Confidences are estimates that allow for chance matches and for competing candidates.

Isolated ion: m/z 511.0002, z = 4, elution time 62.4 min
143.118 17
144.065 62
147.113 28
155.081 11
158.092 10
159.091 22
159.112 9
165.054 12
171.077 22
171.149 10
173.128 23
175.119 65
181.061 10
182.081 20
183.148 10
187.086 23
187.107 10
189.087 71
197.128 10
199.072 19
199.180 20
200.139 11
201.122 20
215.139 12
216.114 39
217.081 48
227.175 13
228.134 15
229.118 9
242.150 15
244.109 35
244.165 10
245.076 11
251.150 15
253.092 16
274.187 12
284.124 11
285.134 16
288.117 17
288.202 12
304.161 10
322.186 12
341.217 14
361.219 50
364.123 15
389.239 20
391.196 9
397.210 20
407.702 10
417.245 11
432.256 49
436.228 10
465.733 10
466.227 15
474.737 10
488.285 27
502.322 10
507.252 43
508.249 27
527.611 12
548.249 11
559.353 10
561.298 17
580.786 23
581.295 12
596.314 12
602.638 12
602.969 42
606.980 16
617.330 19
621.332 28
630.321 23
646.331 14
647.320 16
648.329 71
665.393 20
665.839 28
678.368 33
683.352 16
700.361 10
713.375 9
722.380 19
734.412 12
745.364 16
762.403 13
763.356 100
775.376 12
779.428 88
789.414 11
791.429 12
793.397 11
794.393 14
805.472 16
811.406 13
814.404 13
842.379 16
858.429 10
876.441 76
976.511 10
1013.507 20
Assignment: DTQDHLAVFHLDSEASVR via the M+1 peak
Estimated probability: 0.90
Mods: none
Elemental formula: C87H134N26O31
Calculated monoisotopic mass: 2038.9708 Da
Bond coverage: 15 of 17
From protein: Laminin subunit alpha-5 (LAMA5, O15230)
Taxon: Homo sapiens
Order taken from the database: D1-T2, Q3-D4
Annotation:
| m/z | ion |
|---|---|
| 158.09 | y1-NH3 |
| 175.12 | y1 |
| 189.09 | a2 |
| 199.07 | b2-H2O |
| 217.08 | b2 |
| 274.19 | y2 |
| 288.12 | int(SEA) |
| 322.19 | int(HLA) |
| 361.22 | y3 |
| 432.26 | y4 |
| 507.25 | y9(2+) |
| 527.61 | y14(3+) |
| 561.30 | y5 |
| 580.79 | y10(2+) |
| 630.32 | y11(2+) |
| 648.33 | y6 |
| 665.84 | y12(2+) |
| 713.38 | y13-H2O(2+) |
| 722.38 | y13(2+) |
| 763.36 | y7 |
| 858.43 | y8-H2O |
| 876.44 | y8 |
| 1013.51 | y9 |

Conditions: The specimen is from Homo sapiens. Experimental condition: material: lung tissue; clinical group: lung adenocarcinoma tumor; method: nanoLC-MS/MS, Q Exactive Plus, data-dependent, label-free. The digest was prepared with trypsin. Fragmentation | HCD.